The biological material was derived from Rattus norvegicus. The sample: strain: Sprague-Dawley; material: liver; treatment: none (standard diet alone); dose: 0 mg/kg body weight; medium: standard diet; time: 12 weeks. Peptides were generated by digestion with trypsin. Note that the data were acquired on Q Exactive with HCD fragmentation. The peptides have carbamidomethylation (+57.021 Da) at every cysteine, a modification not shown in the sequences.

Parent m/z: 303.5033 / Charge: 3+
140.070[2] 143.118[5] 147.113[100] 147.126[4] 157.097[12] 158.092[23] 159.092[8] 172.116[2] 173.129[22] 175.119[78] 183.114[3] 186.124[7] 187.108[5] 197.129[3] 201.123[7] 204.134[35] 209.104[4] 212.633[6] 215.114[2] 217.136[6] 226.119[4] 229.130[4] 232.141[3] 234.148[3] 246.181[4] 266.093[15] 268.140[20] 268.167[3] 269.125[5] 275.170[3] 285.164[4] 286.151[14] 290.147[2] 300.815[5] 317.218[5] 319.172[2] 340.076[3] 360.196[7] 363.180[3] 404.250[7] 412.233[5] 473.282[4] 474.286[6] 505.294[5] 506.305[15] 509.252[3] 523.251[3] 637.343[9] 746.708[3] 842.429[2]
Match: ASLPQHAGK, very high, 98%
Calculated monoisotopic mass: 907.4876 Da; Precursor mass error: +0.6 ppm; Intensity explained: 33%; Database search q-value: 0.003; Protein match: Nucleolar and coiled-body phosphoprotein 1 (Nolc1, P41777); Position in protein: 112-120; Organism: Rattus norvegicus; Residues whose order the peaks leave open: A1-L3, P4-Q5
Fragment assignments: 147.11 = y1; 186.12 = y2-H2O; 187.11 = y2-NH3; 204.13 = y2; 275.17 = y3; 319.17 = y6^2; 412.23 = y4; 637.34 = y6